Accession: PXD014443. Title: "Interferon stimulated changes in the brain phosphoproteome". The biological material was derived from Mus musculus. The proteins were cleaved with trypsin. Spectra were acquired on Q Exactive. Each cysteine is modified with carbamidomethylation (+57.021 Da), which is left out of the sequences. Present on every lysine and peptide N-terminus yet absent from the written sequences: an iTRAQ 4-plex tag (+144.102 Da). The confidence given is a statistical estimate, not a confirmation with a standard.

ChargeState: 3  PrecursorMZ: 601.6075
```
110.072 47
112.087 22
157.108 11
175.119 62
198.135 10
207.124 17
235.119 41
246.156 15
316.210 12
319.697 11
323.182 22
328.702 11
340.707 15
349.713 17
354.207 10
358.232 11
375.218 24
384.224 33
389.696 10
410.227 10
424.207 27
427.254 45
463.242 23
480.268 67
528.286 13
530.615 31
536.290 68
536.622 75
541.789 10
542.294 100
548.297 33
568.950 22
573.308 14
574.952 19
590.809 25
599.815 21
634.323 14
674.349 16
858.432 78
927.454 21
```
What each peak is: 175.119 y1 +R, 246.156 y2 +A, 480.268 y4 +PH, 674.349 y6 +GH, 858.432 y8 +PS, 358.232 b2 +GR, 389.696 b5^2 +S[Phospho]PR, 157.108 y1-H2O, 463.242 y4-NH3, 927.454 y9-H3PO4, 590.809 y11-H3PO4^2, 427.254 b3-H3PO4, 340.707 b5-H3PO4^2, 424.207 b6-H3PO4^2, 568.950 p-H3PO4^3, 207.124 int(HP-CO), 235.119 int(HP), 110.072 H immonium, 112.087 R-NH3 immonium
Top candidate: GRS[Phospho]PRS[Phospho]PSGHPHAR
ID confidence: fairly confident
Close rivals: -
PTMs: phosphorylation on S3 and phosphorylation on S6; Error: -0.1 ppm; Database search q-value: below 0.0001; Measured neutral mass: 1801.801 Da; Order taken from the database: G1-R2, S3-R5, P7-S8, G9-H10, P11-H12